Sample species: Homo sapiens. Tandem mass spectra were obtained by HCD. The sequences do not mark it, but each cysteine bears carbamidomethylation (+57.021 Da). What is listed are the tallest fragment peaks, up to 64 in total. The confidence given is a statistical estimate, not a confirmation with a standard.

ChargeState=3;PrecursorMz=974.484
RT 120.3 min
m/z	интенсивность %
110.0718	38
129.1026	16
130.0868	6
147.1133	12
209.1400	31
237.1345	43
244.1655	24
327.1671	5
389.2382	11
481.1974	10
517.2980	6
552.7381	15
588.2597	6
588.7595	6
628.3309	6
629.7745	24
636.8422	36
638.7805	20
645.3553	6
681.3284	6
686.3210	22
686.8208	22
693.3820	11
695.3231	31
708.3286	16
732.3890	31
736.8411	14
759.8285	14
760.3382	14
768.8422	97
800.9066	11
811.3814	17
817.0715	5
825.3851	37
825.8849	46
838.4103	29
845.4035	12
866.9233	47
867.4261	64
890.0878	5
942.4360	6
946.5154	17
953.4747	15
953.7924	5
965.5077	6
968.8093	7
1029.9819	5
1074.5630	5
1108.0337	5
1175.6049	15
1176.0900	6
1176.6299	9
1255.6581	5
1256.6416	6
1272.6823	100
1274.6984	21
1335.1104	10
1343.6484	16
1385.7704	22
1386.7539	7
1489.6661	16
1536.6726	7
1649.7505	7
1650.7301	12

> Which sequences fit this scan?
HVEDAGVHSGDATLM[Oxidation]LPTQTISQGAIEK, almost certain

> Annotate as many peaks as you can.
110.07,H immonium
129.10,y1-H2O
130.09,y1-NH3
147.11,y1
209.14,a2
237.13,b2
327.17,int PTQ
389.24,y3
481.20,b4
517.30,y5
552.74,b11 2+
588.26,b12 2+
588.76,b12 2+ isotope
628.33,y6-NH3
629.77,b13-H2O 2+
636.84,y12 2+
638.78,b13 2+
645.36,y6
686.32,b14-H2O 2+
686.82,b14-H2O 2+ isotope
693.38,y13 2+
695.32,b14 2+
708.33,b7
732.39,y7
759.83,b15-H2O 2+
768.84,b15 2+
825.39,b16 2+
825.88,b16 2+ isotope
845.40,b8
946.52,y9
968.81,p-NH3 3+
1029.98,b20-H2O 2+
1074.56,y10
1175.60,y11
1255.66,y12-NH3
1272.68,y12
1385.77,y13
1536.67,b15
1649.75,b16

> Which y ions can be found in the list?
y1, y3, y5, y6, y7, y9, y10, y11, y12 and y13.

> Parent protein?
Carbamoyl-phosphate synthase [ammonia], mitochondrial (CPS1, P31327), residues 1195 to 1222.

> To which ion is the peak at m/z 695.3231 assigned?
mz=695.3231; ion=b14 2+; description=the first 14 residues (HVEDAGVHSGDATL), charge 2+

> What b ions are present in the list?
b2, b4, b7, b8, b11, b12, b13, b14, b15 and b16.